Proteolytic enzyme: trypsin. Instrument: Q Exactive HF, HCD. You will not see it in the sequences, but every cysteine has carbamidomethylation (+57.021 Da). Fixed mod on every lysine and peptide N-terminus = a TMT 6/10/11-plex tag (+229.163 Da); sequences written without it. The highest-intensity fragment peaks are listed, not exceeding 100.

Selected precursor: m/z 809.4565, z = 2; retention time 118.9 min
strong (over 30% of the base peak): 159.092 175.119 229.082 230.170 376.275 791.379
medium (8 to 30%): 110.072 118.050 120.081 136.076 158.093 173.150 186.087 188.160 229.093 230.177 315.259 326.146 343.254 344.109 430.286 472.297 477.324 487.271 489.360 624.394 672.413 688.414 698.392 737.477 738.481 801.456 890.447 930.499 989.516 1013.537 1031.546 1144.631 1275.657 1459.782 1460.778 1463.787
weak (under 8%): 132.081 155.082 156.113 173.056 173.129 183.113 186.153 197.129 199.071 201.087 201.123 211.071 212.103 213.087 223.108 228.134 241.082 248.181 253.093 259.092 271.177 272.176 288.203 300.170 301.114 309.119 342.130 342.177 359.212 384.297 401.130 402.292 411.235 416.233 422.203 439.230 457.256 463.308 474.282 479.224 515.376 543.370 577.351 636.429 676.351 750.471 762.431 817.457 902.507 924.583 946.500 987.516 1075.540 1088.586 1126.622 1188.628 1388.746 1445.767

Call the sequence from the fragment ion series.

At charge 2+, a precursor m/z of 809.4565 gives a neutral mass of 1616.898 Da.

y series from the C-terminal end, starting value H2O + H+ (19.018):
y1 175.119: +156.101 = R
y2 288.203: +113.084 = L/I
y3 474.282: +186.079 = W
y5 688.414: +214.132 = a gap (could be L/I + T, in either order)
y6 817.457: +129.043 = E
y7 946.500: +129.043 = E
y8 1075.540: +129.040 = E
y9 1188.628: +113.088 = L/I
y10 1275.657: +87.029 = S
Going from the last y ion to the whole peptide (MH+): 342.25 = L/I with the terminal +229.16

Here is the b series, read from the N-terminus and starting from a proton (1.007):
b1 343.254: +342.247 = L/I with the terminal +229.16
b2 430.286: +87.032 = S
b3 543.370: +113.084 = L/I
b4 672.413: +129.043 = E
b5 801.456: +129.043 = E
b6 930.499: +129.043 = E
b7 1031.546: +101.047 = T
b8 1144.631: +113.085 = L/I
What remains between the final b ion and the whole peptide (MH+, less water)? 455.26 = a gap, not read here

Peptide: LSLEEETLWLR | calculated mass: 1616.898 Da. These steps cannot tell L from I.

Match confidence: confident
Ions assigned: y1 175.119, y2 288.203, y3 474.282, y5 688.414, y6 817.457, y7 946.500, y8 1075.540, y9 1188.628, y10 1275.657, b1 343.254, b2 430.286, b3 543.370, b4 672.413, b5 801.456, b6 930.499, b7 1031.546, b8 1144.631, y1-NH3 158.093, y2-NH3 271.177, y3-NH3 457.256, b7-H2O 1013.537, b8-H2O 1126.622, a1 315.259, a2 402.292, a3 515.376, a6 902.507, imm. W 159.092, tag ion 230.170